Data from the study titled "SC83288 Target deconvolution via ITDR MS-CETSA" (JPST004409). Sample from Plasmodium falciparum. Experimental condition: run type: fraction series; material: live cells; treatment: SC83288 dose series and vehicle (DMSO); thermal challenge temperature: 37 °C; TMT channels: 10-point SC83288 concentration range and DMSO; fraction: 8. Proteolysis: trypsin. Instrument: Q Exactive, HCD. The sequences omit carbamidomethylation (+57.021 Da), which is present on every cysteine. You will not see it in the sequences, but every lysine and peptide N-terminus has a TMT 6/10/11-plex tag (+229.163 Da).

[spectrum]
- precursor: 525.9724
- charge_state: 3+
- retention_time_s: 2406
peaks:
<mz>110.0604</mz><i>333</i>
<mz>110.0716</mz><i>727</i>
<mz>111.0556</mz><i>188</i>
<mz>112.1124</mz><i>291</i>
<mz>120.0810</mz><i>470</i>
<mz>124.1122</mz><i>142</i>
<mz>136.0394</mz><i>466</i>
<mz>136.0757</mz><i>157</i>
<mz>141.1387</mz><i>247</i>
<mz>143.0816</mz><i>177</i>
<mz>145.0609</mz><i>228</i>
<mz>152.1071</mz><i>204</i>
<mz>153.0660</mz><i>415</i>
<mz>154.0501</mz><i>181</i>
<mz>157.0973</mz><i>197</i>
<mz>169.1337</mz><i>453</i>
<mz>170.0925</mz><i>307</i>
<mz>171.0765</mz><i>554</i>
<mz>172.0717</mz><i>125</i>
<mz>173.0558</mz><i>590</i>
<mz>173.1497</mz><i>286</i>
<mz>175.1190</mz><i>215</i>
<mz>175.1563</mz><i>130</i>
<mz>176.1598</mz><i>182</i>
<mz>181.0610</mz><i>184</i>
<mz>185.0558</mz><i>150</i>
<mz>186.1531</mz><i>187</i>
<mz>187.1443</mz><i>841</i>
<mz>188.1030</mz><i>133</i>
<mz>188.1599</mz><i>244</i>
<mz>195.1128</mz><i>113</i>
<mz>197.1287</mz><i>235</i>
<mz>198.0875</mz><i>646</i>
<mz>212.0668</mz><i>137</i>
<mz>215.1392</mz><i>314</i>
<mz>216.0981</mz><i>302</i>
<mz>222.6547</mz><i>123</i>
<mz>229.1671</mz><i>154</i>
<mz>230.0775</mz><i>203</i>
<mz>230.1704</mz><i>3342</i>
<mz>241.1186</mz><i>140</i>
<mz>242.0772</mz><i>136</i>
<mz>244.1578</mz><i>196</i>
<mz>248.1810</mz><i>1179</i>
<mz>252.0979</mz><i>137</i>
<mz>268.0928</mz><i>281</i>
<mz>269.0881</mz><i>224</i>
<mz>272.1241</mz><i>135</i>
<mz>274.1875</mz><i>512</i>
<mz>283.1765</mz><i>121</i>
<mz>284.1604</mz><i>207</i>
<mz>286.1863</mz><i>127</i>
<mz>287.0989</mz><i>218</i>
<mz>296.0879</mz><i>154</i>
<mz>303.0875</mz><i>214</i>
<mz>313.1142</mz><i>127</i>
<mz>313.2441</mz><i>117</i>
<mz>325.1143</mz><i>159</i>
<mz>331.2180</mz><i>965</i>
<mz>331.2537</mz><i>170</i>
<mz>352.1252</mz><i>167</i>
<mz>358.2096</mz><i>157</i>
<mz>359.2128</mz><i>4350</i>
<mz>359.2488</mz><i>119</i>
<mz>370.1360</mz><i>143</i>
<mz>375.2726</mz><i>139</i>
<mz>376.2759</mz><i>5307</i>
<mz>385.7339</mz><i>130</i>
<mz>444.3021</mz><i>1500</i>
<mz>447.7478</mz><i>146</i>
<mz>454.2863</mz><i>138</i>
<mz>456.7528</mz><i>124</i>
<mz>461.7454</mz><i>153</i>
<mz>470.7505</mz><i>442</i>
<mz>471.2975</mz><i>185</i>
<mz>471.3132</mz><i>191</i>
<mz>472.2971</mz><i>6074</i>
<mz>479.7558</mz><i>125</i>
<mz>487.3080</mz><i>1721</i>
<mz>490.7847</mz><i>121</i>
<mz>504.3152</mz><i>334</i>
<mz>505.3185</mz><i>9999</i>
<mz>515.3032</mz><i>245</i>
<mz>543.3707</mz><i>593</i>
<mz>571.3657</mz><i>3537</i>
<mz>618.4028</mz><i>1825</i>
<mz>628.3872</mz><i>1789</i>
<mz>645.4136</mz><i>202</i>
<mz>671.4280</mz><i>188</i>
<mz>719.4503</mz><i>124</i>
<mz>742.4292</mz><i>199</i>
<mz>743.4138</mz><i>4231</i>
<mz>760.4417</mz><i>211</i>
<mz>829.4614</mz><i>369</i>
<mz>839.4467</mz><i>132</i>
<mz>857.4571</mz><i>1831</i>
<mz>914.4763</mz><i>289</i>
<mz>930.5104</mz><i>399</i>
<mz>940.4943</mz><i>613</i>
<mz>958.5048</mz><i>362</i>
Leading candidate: EIVGDNTIEK
ID confidence: high
Alternative assignments: none found
Modifications: only the fixed ones; Calculated mass: 1574.8921 Da; Mass error: +2.1 ppm; Intensity explained: 78%; Bond coverage: 9 of 9; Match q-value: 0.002; Protein: Exp-2 protein (Exp-2, O61141); Organism: Plasmodium falciparum
Marked peaks:
  145.0609 internal GD-CO
  157.0973 internal VG
  173.0558 internal GD
  187.1443 internal TI-CO
  188.1030 internal NT-CO
  197.1287 internal TI-H2O
  198.0875 internal NT-H2O
  215.1392 internal TI
  216.0981 internal NT
  230.0775 internal DN
  230.1704 cleaved tag
  244.1578 y2-H2O++
  272.1241 internal VGD
  287.0989 internal GDN
  331.2180 a1+
  359.2128 b1+
  359.2488 y1-NH3+
  376.2759 y1+
  444.3021 a2+
  454.2863 b2-H2O+
  472.2971 b2+
  487.3080 y2-H2O+
  505.3185 y2+
  543.3707 a3+
  571.3657 b3+
  618.4028 y3+
  628.3872 b4+
  719.4503 y4+
  743.4138 b5+
  829.4614 a6+
  839.4467 b6-H2O+
  857.4571 b6+
  930.5104 y6-H2O+
  940.4943 b7-H2O+
  958.5048 b7+